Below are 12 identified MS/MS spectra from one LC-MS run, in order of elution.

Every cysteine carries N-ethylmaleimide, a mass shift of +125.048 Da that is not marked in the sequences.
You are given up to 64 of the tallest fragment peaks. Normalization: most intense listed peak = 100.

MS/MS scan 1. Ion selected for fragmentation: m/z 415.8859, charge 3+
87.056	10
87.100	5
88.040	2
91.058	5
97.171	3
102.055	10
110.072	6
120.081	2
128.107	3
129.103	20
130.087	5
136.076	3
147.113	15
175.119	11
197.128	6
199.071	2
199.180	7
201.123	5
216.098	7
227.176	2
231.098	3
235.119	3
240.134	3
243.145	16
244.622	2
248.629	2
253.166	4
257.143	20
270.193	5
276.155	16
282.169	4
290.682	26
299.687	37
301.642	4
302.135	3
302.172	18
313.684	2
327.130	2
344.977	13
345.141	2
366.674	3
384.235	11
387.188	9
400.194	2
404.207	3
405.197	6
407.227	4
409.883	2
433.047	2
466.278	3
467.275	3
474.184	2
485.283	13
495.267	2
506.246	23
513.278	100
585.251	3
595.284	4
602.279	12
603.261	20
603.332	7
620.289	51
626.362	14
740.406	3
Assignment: LRNEINTEEK
Assignment confidence: near certain, 99%
Organism: Drosophila melanogaster
Measured neutral mass: 1244.636 Da
Explained peaks:
- 87.056: imm(N)
- 102.055: imm(E)
- 129.103: y_1-H2O
- 130.087: y_1-NH3
- 147.113: y_1
- 216.098: int(NT)
- 231.098: int(TE)
- 244.622: y_4-H2O^2
- 248.629: b_4-NH3^2
- 253.166: b_2-NH3
- 257.143: b_4^2
- 270.193: b_2
- 276.155: y_2
- 301.642: y_5-H2O^2
- 302.135: y_5-NH3^2
- 313.684: b_5^2
- 327.130: int(NTE-H2O)
- 345.141: int(NTE)
- 384.235: b_3
- 387.188: y_3-H2O
- 400.194: int(RNE)
- 405.197: y_3
- 409.883: parent-H2O^3
- 474.184: int(NTEE)
- 485.283: a_4
- 495.267: b_4-H2O
- 506.246: y_4
- 513.278: b_4
- 602.279: y_5-H2O
- 603.261: y_5-NH3
- 620.289: y_5
- 626.362: b_5
- 740.406: b_6

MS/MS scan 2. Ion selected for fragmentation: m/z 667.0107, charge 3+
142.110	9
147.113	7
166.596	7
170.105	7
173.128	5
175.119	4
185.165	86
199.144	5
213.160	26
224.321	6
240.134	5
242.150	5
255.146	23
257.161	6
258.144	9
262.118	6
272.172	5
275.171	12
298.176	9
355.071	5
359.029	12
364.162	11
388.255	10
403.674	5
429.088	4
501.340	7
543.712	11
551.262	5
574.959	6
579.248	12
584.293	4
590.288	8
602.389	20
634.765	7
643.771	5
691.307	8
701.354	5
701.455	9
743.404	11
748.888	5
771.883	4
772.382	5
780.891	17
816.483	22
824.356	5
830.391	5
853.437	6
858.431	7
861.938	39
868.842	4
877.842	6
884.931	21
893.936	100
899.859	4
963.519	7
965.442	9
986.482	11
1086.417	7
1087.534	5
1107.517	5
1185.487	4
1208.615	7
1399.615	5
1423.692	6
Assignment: VIPEHSQSGTM(ox)DVTLLQK
Assignment confidence: near certain, 99%
Organism: Drosophila melanogaster
Measured neutral mass: 1998.010 Da
Explained peaks:
- 147.113: y_1
- 185.165: a_2
- 213.160: b_2
- 242.150: int(LQ)
- 257.161: y_2-H2O
- 258.144: y_2-NH3
- 275.171: y_2
- 364.162: int(PEH)
- 388.255: y_3
- 501.340: y_4
- 579.248: int(PEHSQ)
- 602.389: y_5
- 701.455: y_6
- 748.888: y_14-CH4SO^2
- 771.883: y_14-H2O^2
- 772.382: y_14-NH3^2
- 780.891: y_14^2
- 816.483: y_7
- 861.938: y_16-CH4SO^2
- 884.931: y_16-H2O^2
- 893.936: y_16^2
- 963.519: y_8
- 1208.615: y_11

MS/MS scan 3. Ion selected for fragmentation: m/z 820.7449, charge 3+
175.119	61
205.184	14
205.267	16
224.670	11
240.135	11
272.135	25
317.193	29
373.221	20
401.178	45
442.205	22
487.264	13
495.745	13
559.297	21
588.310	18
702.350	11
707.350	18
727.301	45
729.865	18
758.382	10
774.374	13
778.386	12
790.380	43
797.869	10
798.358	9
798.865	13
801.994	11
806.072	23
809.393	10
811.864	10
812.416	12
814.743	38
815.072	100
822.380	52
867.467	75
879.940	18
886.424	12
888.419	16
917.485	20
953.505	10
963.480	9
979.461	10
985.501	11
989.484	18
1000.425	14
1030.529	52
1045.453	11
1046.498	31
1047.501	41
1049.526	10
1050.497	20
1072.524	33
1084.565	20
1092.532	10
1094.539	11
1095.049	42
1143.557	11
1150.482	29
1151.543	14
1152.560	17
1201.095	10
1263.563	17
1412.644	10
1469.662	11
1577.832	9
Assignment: RDEPNDRIISITGYQANAEAAR
Assignment confidence: very likely, 90%
Organism: Drosophila melanogaster
Measured neutral mass: 2459.213 Da
Explained peaks:
- 175.119: y_1
- 272.135: b_2
- 317.193: y_3
- 401.178: b_3
- 442.205: b_7^2
- 702.350: y_7
- 727.301: b_6
- 814.743: parent-H2O^3
- 815.072: parent-NH3^3
- 867.467: y_16^2
- 879.940: b_15^2
- 963.480: b_17-H2O^2
- 979.461: b_8-NH3
- 1030.529: y_19^2
- 1050.497: y_10
- 1072.524: b_19^2
- 1095.049: y_20^2
- 1143.557: b_21^2
- 1151.543: y_11
- 1152.560: y_21^2
- 1577.832: y_15

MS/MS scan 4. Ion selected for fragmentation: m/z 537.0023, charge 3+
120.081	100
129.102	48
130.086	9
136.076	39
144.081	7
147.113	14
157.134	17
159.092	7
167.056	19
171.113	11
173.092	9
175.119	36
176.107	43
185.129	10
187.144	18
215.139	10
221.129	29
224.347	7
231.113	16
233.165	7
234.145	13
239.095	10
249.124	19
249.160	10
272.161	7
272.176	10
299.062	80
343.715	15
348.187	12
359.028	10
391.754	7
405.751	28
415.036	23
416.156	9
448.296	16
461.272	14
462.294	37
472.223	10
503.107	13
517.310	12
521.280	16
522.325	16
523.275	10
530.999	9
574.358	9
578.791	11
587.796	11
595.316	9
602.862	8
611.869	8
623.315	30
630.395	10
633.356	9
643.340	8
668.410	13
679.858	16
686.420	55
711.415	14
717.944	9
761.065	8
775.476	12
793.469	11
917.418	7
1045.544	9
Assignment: RRVPTSLIPTTLVR
Assignment confidence: very likely, 90%
Organism: Drosophila melanogaster
Measured neutral mass: 1607.985 Da
Explained peaks:
- 175.119: y_1
- 343.715: y_6^2
- 405.751: b_7^2
- 462.294: b_8^2
- 530.999: parent-H2O^3
- 602.862: b_11-H2O^2
- 611.869: b_11^2
- 668.410: b_12^2
- 686.420: y_6
- 717.944: b_13^2
- 793.469: b_7-NH3

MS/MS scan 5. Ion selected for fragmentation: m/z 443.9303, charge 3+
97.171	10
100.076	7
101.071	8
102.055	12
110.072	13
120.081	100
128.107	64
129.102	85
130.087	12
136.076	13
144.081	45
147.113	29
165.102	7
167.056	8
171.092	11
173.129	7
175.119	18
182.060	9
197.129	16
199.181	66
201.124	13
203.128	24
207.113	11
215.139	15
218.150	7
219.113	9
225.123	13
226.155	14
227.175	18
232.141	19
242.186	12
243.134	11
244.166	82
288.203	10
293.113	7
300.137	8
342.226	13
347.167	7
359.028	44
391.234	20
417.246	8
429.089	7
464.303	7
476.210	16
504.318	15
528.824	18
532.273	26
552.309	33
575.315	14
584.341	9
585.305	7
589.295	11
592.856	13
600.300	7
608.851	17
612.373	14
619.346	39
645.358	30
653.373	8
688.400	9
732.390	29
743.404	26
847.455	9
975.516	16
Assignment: LLKQEVDLFPK
Assignment confidence: near certain, 99%
Measured neutral mass: 1328.769 Da
Explained peaks:
- 101.071: imm(Q)
- 102.055: imm(E)
- 120.081: imm(F)
- 129.102: y_1-H2O
- 130.087: y_1-NH3
- 147.113: y_1
- 199.181: a_2
- 226.155: y_2-H2O
- 227.175: b_2
- 244.166: y_2
- 391.234: y_3
- 504.318: y_4
- 552.309: y_9^2
- 608.851: y_10^2
- 612.373: b_5
- 619.346: y_5
- 847.455: y_7
- 975.516: y_8

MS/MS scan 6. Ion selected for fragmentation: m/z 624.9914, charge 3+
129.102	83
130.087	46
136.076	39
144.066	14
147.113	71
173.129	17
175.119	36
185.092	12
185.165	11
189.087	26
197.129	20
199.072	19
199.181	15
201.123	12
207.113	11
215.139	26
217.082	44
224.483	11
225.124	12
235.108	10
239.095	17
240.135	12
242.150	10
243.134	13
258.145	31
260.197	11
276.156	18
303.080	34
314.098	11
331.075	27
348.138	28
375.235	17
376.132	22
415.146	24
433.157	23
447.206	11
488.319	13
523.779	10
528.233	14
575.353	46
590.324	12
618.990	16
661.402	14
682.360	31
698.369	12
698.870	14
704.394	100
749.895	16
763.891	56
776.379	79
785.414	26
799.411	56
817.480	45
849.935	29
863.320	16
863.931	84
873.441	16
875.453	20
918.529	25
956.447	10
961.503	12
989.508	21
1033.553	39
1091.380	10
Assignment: RFNFETGRIELYAEK
Assignment confidence: very likely, 90%
Measured neutral mass: 1871.952 Da
Explained peaks:
- 129.102: y_1-H2O
- 130.087: y_1-NH3
- 136.076: imm(Y)
- 147.113: y_1
- 258.145: y_2-H2O
- 276.156: y_2
- 590.324: y_10^2
- 618.990: parent-H2O^3
- 682.360: b_11^2
- 763.891: b_12^2
- 799.411: b_13^2
- 849.935: y_14-H2O^2
- 863.931: b_14^2

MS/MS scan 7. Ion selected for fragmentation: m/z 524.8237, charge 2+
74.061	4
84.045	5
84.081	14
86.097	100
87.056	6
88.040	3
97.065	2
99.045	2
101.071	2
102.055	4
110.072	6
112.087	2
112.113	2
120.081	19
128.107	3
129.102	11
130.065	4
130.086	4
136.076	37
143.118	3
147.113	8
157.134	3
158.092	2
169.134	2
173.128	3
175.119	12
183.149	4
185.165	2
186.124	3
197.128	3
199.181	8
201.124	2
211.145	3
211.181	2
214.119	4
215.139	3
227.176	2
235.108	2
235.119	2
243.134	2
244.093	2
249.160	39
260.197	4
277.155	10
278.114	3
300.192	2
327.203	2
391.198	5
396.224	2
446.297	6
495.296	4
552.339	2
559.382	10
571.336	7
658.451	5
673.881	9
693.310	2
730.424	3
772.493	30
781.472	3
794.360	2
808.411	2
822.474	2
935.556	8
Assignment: LYNVISVLK
Assignment confidence: near certain, 99%
Organism: Drosophila melanogaster
Measured neutral mass: 1047.633 Da
Explained peaks:
- 84.081: imm(K-NH3)
- 86.097: imm(L/I)
- 87.056: imm(N)
- 129.102: y_1-H2O
- 130.086: y_1-NH3
- 136.076: imm(Y)
- 147.113: y_1
- 173.128: int(IS-CO)
- 186.124: int(NV-CO)
- 201.124: int(IS)
- 214.119: int(NV)
- 215.139: y_4-NH3^2
- 249.160: a_2
- 260.197: y_2
- 277.155: b_2
- 278.114: int(YN)
- 300.192: int(VIS)
- 327.203: int(NVI)
- 391.198: b_3
- 446.297: y_4
- 559.382: y_5
- 658.451: y_6
- 772.493: y_7
- 935.556: y_8

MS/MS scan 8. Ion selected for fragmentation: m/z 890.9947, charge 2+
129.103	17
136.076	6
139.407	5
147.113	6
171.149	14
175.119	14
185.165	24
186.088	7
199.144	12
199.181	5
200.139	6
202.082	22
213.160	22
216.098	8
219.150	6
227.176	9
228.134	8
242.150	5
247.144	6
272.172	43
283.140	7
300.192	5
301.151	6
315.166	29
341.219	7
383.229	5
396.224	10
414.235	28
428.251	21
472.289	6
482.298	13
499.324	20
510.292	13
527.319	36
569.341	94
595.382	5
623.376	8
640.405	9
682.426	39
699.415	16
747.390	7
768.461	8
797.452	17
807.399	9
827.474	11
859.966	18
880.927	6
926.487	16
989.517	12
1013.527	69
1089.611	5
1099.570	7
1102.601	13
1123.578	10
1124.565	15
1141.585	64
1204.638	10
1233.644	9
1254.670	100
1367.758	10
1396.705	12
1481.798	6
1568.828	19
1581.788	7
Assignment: LVSNILQSEDLPSLPR
Assignment confidence: near certain, 99%
Organism: Drosophila melanogaster
Measured neutral mass: 1779.975 Da
Explained peaks:
- 175.119: y_1
- 185.165: a_2
- 199.181: int(IL-CO)
- 200.139: int(NI-CO)
- 202.082: int(SN)
- 213.160: b_2
- 216.098: int(QS)
- 227.176: int(IL)
- 228.134: int(NI)
- 242.150: int(LQ)
- 272.172: y_2
- 283.140: int(VSN-H2O)
- 300.192: b_3
- 301.151: int(VSN)
- 315.166: int(SNI)
- 341.219: int(NIL)
- 396.224: b_4-H2O
- 414.235: b_4
- 428.251: int(SNIL)
- 472.289: y_4
- 499.324: a_5
- 510.292: b_5-NH3
- 527.319: b_5
- 569.341: y_5
- 623.376: b_6-NH3
- 640.405: b_6
- 682.426: y_6
- 768.461: b_7
- 797.452: y_7
- 926.487: y_8
- 1013.527: y_9
- 1099.570: b_10
- 1123.578: y_10-H2O
- 1124.565: y_10-NH3
- 1141.585: y_10
- 1254.670: y_11
- 1367.758: y_12
- 1481.798: y_13
- 1568.828: y_14

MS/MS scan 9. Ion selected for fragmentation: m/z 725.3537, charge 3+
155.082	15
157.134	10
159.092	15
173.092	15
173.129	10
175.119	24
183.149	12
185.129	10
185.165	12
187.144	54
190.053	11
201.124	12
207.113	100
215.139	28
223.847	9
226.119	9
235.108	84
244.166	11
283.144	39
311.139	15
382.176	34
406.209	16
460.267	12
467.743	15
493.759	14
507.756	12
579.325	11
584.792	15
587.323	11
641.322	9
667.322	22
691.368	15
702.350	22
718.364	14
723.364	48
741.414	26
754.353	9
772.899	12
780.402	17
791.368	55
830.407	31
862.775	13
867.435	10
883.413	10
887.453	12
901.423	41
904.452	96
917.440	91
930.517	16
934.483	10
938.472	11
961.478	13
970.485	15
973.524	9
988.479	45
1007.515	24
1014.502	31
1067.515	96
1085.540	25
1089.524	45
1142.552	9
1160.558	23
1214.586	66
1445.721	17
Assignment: FSPFHDGLLATASQDCLVK
Assignment confidence: very likely, 90%
Measured neutral mass: 2173.039 Da
Explained peaks:
- 155.082: int(AT-H2O)
- 157.134: int(LA-CO)
- 173.092: int(AT)
- 185.129: int(LA)
- 207.113: a_2
- 235.108: b_2
- 507.756: b_9^2
- 584.792: b_11-H2O^2
- 587.323: y_4
- 667.322: int(PFHDGL)
- 702.350: y_5
- 830.407: y_6
- 883.413: b_8-H2O
- 901.423: b_8
- 917.440: y_7
- 961.478: y_17-H2O^2
- 970.485: y_17^2
- 988.479: y_8
- 1014.502: b_9
- 1085.540: b_10
- 1089.524: y_9
- 1142.552: y_10-H2O
- 1160.558: y_10

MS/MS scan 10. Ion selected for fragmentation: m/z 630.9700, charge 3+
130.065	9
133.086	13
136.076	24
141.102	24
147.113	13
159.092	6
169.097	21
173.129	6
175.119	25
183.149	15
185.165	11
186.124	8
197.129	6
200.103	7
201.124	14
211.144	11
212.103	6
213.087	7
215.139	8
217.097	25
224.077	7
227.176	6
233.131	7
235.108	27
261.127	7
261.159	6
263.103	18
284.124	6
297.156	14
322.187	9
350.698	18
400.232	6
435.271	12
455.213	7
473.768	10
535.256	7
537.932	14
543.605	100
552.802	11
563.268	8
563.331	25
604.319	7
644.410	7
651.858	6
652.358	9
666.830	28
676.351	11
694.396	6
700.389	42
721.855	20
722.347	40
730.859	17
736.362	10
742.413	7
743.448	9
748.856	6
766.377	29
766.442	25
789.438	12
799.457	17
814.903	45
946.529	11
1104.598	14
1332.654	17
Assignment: FDPAQCGTFVHQIFR
Assignment confidence: near certain, 99%
Organism: Drosophila melanogaster
Measured neutral mass: 1889.888 Da
Explained peaks:
- 141.102: int(PA-CO)
- 169.097: int(PA)
- 175.119: y_1
- 200.103: int(AQ)
- 213.087: int(DP)
- 235.108: a_2
- 261.159: int(IF)
- 263.103: b_2
- 284.124: int(DPA)
- 297.156: int(PAQ)
- 322.187: y_2
- 350.698: y_5^2
- 400.232: y_6^2
- 435.271: y_3
- 473.768: y_7^2
- 543.605: y_13^3
- 552.802: y_9^2
- 563.331: y_4
- 666.830: y_10^2
- 700.389: y_5
- 721.855: y_11-H2O^2
- 722.347: y_11-NH3^2
- 730.859: y_11^2
- 766.377: y_12^2
- 799.457: y_6
- 814.903: y_13^2
- 946.529: y_7
- 1104.598: y_9
- 1332.654: y_10

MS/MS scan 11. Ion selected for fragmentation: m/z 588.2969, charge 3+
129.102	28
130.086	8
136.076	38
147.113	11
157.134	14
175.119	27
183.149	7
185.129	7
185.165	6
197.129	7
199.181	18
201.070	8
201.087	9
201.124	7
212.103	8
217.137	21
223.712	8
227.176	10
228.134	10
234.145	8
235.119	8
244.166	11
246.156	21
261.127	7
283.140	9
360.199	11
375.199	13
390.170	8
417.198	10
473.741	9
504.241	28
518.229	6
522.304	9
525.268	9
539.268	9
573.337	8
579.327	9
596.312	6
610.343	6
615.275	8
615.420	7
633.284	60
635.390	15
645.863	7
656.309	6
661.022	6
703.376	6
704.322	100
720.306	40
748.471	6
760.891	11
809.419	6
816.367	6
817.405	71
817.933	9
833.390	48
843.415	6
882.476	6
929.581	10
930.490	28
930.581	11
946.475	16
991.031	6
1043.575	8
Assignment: M(ox)LEQAMILLAEEEAR
Assignment confidence: near certain, 99%
Organism: Drosophila melanogaster
Measured neutral mass: 1761.869 Da
Explained peaks:
- 157.134: int(LA-CO)
- 175.119: y_1
- 185.129: int(LA)
- 197.129: b_2-CH4SO
- 199.181: int(IL-CO)
- 201.087: int(AE)
- 227.176: int(IL)
- 246.156: y_2
- 261.127: b_2
- 375.199: y_3
- 390.170: b_3
- 504.241: y_4
- 518.229: b_4
- 525.268: b_5-CH4SO
- 615.275: y_5-H2O
- 633.284: y_5
- 656.309: b_6-CH4SO
- 704.322: y_6
- 720.306: b_6
- 816.367: b_7-NH3
- 817.405: y_7
- 833.390: b_7
- 882.476: b_8-CH4SO
- 930.490: y_8
- 946.475: b_8
- 1043.575: y_9

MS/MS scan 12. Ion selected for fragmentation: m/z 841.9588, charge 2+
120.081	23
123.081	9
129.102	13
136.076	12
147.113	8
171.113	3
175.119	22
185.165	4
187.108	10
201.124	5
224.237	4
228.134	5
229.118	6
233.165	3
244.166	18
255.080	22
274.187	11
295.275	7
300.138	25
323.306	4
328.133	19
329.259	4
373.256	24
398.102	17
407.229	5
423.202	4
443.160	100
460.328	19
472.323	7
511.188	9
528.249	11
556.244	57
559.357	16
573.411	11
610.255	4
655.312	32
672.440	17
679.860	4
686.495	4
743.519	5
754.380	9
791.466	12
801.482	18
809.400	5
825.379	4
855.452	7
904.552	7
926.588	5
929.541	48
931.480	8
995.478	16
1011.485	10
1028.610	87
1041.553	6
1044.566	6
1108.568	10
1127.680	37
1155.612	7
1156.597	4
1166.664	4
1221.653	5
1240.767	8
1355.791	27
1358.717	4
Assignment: CVDLVVQELSVVVR
Assignment confidence: near certain, 99%
Organism: Drosophila melanogaster
Measured neutral mass: 1681.903 Da
Explained peaks:
- 175.119: y_1
- 187.108: int(SV)
- 201.124: int(LS)
- 228.134: int(VQ)
- 229.118: int(DL)
- 274.187: y_2
- 300.138: a_2
- 328.133: b_2
- 373.256: y_3
- 443.160: b_3
- 472.323: y_4
- 528.249: a_4
- 556.244: b_4
- 559.357: y_5
- 655.312: b_5
- 672.440: y_6
- 754.380: b_6
- 801.482: y_7
- 929.541: y_8
- 1011.485: b_8
- 1028.610: y_9
- 1127.680: y_10
- 1240.767: y_11
- 1355.791: y_12

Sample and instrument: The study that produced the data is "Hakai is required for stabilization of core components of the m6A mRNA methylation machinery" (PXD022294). The sample under study is from Drosophila melanogaster. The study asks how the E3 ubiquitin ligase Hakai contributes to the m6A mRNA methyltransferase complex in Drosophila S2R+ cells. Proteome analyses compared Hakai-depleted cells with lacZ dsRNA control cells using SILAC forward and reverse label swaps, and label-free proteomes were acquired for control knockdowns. The sample: strain: S2R+; material: cells; genotype: control knockdown (lacZ dsRNA). The digest was prepared with trypsin. MS2 spectra: HCD, acquired on Q Exactive Plus.